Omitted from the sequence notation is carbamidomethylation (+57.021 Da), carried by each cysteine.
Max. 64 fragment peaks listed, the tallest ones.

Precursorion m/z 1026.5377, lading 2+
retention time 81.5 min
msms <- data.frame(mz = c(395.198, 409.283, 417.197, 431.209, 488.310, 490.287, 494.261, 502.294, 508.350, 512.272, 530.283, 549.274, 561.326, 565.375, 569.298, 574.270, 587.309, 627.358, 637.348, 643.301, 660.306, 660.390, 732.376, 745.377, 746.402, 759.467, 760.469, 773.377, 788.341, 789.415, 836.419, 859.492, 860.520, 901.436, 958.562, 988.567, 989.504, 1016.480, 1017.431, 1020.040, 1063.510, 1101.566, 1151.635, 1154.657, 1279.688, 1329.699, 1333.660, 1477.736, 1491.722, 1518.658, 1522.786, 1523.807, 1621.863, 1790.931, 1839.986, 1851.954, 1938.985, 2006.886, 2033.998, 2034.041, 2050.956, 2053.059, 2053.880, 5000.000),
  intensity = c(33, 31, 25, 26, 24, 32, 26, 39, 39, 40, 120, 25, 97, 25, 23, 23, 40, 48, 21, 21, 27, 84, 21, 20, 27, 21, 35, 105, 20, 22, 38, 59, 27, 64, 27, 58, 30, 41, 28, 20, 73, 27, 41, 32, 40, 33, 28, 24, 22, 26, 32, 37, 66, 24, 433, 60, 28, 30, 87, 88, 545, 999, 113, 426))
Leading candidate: LSTEVGWQYQTVVATLEK - high
Theoretical neutral mass: 2051.0575 Da
Precursor error: +1.6 ppm
Share of listed intensity explained: 22%
Bonds covered: 13 of 17
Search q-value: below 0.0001
Measured neutral mass: 2051.061 Da
Identified fragments:
b(5): 530.283
b(7): 773.377
y(5): 561.326
y(6): 660.390
y(14): 1621.863
b(8): 901.436
y(16): 1851.954
y(9): 988.567
y(10): 1151.635
b(5)-H2O: 512.272
b(6): 587.309
y(11): 1279.688
y(13): 1522.786
y(4): 490.287
y(17): 1938.985
y(8): 860.520
b(4): 431.209
internal STEV: 417.197
b(6)-H2O: 569.298
b(13): 1491.722
y(7): 759.467

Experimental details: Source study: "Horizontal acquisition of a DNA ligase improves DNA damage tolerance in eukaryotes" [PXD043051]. The sample under study is from Adineta vaga. Recorded for this sample: material: whole animal soluble protein extract. The protease used was trypsin. Data acquired on timsTOF Pro.